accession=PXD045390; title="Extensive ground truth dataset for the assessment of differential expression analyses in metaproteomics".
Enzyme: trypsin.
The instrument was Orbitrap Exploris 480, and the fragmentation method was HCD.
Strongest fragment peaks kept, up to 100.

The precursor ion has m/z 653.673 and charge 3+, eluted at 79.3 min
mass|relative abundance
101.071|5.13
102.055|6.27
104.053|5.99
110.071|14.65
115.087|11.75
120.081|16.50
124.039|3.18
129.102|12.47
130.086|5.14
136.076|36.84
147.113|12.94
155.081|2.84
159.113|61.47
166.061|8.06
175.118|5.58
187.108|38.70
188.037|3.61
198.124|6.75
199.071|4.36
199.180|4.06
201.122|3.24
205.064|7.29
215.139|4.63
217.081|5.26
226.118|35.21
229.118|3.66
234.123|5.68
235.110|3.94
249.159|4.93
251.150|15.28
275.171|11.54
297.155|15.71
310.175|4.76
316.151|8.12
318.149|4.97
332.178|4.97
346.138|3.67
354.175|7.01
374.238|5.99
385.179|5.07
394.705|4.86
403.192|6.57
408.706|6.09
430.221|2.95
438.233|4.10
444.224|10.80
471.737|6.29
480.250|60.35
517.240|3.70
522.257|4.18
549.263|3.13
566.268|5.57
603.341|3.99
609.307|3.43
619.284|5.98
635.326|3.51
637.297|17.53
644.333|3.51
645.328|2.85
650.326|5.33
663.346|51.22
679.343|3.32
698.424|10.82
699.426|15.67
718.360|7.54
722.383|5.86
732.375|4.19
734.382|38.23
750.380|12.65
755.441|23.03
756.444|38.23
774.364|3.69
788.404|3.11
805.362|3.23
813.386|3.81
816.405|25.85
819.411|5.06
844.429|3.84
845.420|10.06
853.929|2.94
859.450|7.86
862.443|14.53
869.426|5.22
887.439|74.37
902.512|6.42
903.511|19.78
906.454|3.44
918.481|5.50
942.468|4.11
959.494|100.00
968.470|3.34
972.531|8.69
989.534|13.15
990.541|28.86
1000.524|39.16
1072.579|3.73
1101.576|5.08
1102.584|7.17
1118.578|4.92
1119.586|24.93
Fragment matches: y1 +K at 147.113, y2 +Y at 310.175, y3 +Q at 438.233, y5 +PQ at 663.346, y5²⁺ at 332.178, y6 +A at 734.382, y7 +Q at 862.443, y8 +P at 959.494, y8²⁺ at 480.250, y9 +L at 1072.579, b2 +IH at 251.150, b7 at 816.405, b7²⁺ at 408.706, b8 +A at 887.439, b8²⁺ at 444.224, b9 +L at 1000.524, y1-H2O at 129.102, y1-NH3 at 130.086, y4-NH3 at 549.263, y7-NH3 at 845.420, y8-NH3 at 942.468, y8-NH3²⁺ at 471.737, y11-NH3²⁺ at 645.328, b6-H2O at 635.326, b8-H2O at 869.426, a7 at 788.404, a8 at 859.450, a9 at 972.531, internal-PG at 155.081, internal-PQ-CO at 198.124, internal-PQ at 226.118, internal-PQA at 297.155, internal-PQQ at 354.175, internal-PQQY at 517.240, internal-PGTFYA at 637.297, internal-PQAPQQ at 650.326, imm Q at 101.071, imm H at 110.071, imm F at 120.081, imm Y at 136.076
Candidates:
1. IHPGTFYALPQAPQQYK [confident]
Molecular formula: C93H135N23O24 | Matched intensity: 57% | Cleavages seen: 10 of 16 | Residues whose order the peaks leave open: I1-H2, P3-Y7, P13-Q14
Probably co-isolated: SVESFGPNLVGAK, charge 2, m/z 652.84; its peaks: b2 at 187.108, y3 at 275.171, b3 at 316.151, y4 at 374.238, y7 at 698.424, y8 at 755.441, y9 at 902.512, y10 at 989.534, y11 at 1118.578